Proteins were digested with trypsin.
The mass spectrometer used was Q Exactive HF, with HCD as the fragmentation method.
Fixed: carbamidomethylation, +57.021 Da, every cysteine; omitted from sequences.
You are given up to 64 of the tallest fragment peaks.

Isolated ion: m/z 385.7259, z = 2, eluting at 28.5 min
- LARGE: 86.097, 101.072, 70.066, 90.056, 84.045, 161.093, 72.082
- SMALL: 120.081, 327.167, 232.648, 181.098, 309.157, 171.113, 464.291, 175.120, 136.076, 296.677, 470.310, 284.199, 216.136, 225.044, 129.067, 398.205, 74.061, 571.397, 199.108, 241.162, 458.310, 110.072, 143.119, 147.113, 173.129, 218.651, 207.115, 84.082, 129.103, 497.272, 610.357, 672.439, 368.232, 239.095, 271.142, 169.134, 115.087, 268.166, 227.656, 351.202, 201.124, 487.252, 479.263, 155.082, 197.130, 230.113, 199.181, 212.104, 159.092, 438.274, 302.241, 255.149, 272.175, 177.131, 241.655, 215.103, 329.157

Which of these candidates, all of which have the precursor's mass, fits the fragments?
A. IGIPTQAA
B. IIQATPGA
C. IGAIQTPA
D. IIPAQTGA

Option: A; peptide: IGIPTQAA. The counts of b and y ions that match are 6 for A, 1 for B, 2 for C and 1 for D.

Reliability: 90%
Peak identities: 70.07 immonium P | 74.06 immonium T | 84.05 immonium Q-NH3 | 86.10 immonium L/I | 90.06 y1 | 101.07 immonium Q | 143.12 a2 | 161.09 y2 | 171.11 b2 | 268.17 internal-GIP | 271.14 y3-H2O | 284.20 b3 | 309.16 internal-PTQ-H2O | 327.17 internal-PTQ | 398.21 internal-PTQA | 464.29 b5-H2O | 487.25 y5 | 610.36 b6